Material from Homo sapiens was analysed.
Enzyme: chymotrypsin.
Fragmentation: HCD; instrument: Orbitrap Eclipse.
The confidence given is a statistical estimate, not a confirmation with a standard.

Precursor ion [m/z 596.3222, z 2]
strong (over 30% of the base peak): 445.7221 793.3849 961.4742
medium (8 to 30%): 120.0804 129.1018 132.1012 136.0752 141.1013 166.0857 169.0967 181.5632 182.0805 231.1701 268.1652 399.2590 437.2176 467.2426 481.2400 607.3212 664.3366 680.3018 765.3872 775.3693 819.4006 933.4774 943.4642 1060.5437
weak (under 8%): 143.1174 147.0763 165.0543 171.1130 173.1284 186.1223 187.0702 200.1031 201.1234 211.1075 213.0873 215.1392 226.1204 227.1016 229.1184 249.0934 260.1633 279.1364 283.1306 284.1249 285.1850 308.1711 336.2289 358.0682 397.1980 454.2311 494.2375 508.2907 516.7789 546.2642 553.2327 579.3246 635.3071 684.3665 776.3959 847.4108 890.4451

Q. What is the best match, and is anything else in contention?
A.
- LGHEGLGEPAVL: very strong, 99%

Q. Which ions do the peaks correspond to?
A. [(961.47, "b10"), (793.38, "b8"), (445.72, "b9^2"), (231.17, "y2"), (607.32, "b6"), (481.24, "b10^2"), (169.10, "PA internal"), (399.26, "y4"), (268.17, "PAV internal"), (933.48, "a10"), (943.46, "b10-H2O"), (1060.54, "b11"), (765.39, "a8"), (141.10, "PA-CO internal"), (664.34, "b7"), (437.22, "b4"), (775.37, "b8-H2O"), (132.10, "y1"), (494.24, "b5"), (284.12, "GEP internal"), (227.10, "EP internal"), (143.12, "a2"), (890.45, "b9"), (308.17, "b3"), (579.32, "a6"), (397.20, "b8^2"), (171.11, "b2"), (187.07, "EG internal")]

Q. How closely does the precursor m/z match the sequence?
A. The theoretical value, m/z 596.3220, yields a relative error of +0.3 ppm.

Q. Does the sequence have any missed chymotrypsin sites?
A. The count is 2, after L1 and L6.

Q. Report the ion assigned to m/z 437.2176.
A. The peak at m/z 437.2176 comes from b4, that is, the first 4 residues (LGHE), charge 1+.